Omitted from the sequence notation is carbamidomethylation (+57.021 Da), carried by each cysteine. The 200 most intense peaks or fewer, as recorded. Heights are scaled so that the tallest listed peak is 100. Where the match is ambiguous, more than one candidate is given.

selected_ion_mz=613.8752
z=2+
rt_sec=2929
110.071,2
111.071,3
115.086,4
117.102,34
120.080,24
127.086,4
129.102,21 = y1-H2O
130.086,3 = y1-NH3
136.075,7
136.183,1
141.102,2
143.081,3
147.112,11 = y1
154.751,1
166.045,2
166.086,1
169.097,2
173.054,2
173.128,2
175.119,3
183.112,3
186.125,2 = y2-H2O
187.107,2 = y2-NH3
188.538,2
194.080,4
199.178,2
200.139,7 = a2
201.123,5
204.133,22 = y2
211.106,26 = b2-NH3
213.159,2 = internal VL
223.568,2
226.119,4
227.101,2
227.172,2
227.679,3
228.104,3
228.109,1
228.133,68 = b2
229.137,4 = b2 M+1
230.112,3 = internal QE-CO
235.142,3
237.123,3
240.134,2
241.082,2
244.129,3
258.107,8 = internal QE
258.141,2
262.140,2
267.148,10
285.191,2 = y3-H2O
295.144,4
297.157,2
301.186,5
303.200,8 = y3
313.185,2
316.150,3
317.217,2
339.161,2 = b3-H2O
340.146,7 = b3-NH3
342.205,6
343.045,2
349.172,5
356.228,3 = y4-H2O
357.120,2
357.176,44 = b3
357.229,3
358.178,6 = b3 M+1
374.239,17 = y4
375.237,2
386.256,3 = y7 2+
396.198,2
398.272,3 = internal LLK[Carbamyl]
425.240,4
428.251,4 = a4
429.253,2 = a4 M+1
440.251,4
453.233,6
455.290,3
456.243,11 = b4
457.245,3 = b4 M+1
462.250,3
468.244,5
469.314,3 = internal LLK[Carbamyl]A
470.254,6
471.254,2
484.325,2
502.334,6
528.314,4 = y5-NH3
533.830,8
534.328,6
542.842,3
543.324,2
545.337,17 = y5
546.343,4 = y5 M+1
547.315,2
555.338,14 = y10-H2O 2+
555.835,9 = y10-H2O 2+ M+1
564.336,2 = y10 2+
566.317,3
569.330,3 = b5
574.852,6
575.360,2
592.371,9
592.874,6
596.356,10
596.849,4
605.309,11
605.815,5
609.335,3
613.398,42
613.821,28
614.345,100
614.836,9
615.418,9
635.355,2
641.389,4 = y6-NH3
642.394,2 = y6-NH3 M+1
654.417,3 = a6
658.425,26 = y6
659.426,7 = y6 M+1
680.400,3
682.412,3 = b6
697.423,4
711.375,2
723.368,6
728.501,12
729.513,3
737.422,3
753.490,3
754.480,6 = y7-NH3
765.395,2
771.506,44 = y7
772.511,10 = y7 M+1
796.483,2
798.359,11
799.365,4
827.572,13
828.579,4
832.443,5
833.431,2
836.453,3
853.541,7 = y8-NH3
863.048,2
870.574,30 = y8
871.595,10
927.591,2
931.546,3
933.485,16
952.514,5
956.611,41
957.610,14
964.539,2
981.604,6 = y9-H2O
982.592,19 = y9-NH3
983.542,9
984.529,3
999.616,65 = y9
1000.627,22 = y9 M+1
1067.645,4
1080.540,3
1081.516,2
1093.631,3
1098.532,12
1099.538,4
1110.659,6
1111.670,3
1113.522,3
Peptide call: VQEVLLK[Carbamyl]AVGK
Estimated probability: 90%
Alternative assignments: n/a
PTMs: carbamylation on K7 | Chemical formula: C55H99N15O16 | Calculated mass: 1225.7394 Da | Explained intensity: 45% | Taxon: Homo sapiens | Precursor neutral mass: 1225.736 Da | Residues the ladder does not order: none

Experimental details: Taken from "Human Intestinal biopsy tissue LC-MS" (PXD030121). organism=Homo sapiens. Sample conditions: material: colon biopsy tissue; clinical group: severe ulcerative colitis; treatment: none (no infliximab history). Proteolysis was carried out with trypsin. Acquisition details: instrument Orbitrap Exploris 480, fragmentation HCD.